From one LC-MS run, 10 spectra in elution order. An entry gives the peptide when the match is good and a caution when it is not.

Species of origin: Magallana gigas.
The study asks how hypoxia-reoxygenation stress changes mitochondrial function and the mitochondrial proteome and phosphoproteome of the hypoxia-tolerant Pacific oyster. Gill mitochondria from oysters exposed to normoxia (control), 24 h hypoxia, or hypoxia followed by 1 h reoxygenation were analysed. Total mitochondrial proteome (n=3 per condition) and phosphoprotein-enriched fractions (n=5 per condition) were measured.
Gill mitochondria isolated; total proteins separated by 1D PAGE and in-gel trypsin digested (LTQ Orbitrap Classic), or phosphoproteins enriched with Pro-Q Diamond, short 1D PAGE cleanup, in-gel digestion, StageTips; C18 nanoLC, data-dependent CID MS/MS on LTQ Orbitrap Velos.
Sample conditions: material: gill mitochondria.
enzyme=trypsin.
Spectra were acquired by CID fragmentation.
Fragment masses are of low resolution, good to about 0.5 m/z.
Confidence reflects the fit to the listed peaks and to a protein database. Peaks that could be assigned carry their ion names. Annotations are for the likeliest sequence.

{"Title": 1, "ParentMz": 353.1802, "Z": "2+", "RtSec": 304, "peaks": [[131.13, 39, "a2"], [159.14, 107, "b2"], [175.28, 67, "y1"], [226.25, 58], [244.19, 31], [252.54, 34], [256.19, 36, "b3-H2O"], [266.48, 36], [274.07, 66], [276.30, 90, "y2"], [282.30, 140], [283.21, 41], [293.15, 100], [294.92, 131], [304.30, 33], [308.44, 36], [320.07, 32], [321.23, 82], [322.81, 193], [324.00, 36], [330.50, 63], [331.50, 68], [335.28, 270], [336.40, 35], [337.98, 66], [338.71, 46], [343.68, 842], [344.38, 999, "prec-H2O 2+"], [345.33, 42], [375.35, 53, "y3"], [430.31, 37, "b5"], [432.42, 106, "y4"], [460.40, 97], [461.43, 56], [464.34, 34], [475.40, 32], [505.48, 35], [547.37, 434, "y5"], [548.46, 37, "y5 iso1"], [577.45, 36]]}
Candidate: ASDGVTR
Probability correct: 0.75
Observed mass: 704.346 Da

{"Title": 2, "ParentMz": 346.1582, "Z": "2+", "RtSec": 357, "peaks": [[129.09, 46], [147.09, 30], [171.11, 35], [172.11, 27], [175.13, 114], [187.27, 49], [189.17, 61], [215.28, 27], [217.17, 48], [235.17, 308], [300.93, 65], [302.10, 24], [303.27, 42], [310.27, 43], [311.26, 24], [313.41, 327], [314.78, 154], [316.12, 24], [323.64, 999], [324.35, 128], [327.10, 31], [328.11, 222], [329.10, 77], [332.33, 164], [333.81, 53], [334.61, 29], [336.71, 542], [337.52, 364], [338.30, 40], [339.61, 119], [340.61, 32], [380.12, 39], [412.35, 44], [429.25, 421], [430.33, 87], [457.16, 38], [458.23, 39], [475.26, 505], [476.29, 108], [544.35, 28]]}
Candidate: none found
Observed mass: 690.302 Da

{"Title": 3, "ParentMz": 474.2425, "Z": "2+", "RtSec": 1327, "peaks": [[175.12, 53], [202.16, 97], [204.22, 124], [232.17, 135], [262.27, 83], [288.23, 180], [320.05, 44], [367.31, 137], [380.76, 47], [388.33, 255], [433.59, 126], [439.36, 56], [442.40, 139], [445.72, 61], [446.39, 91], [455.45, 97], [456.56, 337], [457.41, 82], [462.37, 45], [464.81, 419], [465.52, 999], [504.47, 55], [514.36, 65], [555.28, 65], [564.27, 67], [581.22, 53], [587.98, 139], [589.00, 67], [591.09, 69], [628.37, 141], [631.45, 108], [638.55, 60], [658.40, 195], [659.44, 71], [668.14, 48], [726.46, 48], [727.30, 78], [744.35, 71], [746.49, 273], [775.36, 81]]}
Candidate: unknown
Observed mass: 946.470 Da

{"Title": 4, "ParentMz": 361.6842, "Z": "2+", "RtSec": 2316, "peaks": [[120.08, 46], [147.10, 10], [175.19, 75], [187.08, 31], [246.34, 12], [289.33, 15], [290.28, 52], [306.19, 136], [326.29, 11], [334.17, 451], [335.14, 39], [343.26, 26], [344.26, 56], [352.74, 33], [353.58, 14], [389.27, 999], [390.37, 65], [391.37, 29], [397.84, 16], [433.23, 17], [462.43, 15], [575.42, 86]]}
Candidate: no reliable match
Observed mass: 721.354 Da

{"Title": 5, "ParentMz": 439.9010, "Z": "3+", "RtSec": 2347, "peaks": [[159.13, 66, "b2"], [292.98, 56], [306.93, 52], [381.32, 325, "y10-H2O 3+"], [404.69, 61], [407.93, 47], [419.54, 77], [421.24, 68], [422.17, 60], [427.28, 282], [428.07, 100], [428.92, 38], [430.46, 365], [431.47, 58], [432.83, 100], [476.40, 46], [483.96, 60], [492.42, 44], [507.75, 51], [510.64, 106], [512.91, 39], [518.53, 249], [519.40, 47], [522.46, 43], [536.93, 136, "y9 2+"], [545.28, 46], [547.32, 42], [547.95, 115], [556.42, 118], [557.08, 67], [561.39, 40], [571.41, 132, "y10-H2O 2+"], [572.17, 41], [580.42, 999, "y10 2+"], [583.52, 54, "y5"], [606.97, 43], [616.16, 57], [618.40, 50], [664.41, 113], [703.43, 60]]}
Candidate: SASFQTISALHR
Probability correct: 0.55
Observed mass: 1316.681 Da

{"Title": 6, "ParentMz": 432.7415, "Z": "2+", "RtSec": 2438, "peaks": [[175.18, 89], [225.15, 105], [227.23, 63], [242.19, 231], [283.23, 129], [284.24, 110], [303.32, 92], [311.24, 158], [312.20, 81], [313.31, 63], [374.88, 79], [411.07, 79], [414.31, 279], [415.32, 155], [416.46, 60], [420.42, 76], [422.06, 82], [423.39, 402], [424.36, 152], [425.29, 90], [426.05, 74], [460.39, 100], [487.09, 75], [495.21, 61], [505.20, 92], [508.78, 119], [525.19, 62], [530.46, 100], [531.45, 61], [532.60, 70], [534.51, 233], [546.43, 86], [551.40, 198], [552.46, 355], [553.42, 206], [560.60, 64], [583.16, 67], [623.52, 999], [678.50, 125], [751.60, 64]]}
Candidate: no confident match
Observed mass: 863.468 Da

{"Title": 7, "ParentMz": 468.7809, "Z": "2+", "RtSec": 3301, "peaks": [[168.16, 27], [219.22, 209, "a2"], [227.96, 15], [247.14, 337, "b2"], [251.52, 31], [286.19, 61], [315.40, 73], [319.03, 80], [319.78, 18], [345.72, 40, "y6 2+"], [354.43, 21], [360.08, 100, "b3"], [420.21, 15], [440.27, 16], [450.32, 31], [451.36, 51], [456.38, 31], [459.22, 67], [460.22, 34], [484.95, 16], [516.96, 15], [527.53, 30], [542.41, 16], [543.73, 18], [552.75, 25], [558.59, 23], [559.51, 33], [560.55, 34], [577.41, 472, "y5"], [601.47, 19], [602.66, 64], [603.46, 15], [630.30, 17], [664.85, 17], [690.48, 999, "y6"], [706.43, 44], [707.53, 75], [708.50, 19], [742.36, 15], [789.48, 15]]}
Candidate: FVIPYVAK
Probability correct: 0.60
Observed mass: 935.547 Da

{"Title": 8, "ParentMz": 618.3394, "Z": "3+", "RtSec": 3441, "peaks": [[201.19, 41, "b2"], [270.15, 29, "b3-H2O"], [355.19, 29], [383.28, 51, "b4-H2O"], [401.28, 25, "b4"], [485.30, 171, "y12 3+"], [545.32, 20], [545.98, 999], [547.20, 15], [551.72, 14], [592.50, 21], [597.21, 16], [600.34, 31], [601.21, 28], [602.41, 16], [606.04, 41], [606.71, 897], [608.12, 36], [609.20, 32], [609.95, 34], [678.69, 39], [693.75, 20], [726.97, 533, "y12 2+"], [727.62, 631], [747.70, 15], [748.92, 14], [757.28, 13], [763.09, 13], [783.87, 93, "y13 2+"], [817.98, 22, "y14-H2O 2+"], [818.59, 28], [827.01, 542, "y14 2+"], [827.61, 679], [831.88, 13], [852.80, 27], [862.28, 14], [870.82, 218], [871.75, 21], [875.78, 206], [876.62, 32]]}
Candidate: VTSLMKKGNM(ox)ISTWLK
Probability correct: 0.70
Competing matches: VTSLM(ox)KKGNMISTWLK (0.05)
Observed mass: 1851.996 Da

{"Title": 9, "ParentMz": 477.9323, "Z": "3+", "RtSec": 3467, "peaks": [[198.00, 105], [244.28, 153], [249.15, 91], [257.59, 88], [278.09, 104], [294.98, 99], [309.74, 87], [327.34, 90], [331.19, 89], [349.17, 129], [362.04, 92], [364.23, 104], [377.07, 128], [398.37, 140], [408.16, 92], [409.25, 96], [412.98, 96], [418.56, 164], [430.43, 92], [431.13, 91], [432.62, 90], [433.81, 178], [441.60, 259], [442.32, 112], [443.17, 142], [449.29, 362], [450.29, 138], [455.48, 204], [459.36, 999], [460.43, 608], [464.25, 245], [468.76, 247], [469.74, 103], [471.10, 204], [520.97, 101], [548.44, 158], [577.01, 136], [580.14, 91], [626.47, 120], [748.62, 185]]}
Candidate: not identified
Observed mass: 1430.775 Da

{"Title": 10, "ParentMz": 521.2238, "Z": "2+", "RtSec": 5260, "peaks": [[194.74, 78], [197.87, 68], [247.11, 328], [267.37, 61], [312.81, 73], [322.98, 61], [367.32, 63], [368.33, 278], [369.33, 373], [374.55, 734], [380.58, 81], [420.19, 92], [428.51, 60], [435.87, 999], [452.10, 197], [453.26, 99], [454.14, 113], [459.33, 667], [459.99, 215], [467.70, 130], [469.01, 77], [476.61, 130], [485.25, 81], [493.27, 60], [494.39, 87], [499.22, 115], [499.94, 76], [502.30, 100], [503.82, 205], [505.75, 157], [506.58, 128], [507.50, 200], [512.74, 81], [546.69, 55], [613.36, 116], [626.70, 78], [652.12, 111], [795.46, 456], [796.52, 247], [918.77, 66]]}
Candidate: no reliable match
Observed mass: 1040.433 Da